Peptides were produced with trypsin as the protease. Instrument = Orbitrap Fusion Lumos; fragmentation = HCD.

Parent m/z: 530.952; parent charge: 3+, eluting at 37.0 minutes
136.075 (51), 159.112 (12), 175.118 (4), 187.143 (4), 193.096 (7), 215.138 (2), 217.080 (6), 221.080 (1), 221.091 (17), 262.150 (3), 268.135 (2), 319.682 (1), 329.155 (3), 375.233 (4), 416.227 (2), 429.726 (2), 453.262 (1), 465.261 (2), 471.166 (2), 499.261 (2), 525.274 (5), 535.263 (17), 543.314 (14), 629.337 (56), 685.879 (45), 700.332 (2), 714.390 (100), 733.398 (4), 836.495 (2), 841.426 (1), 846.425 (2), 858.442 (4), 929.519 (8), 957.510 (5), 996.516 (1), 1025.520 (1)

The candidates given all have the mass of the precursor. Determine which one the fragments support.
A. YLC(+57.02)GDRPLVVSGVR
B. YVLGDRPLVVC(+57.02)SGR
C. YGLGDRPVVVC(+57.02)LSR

Candidate C.

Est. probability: 0.99
Assigned peaks:
* 136.075 = Y immonium
* 175.118 = y1
* 193.096 = a2
* 221.091 = b2
* 262.150 = y2
* 268.135 = y4++
* 329.155 = internal-GDR
* 375.233 = y3
* 429.726 = b8++
* 465.261 = y8++
* 525.274 = precursor-NH3+++
* 535.263 = y4
* 543.314 = y9++
* 629.337 = y11++
* 685.879 = y12++
* 714.390 = y13++
* 733.398 = y6
* 858.442 = b8
* 929.519 = y8
* 957.510 = b9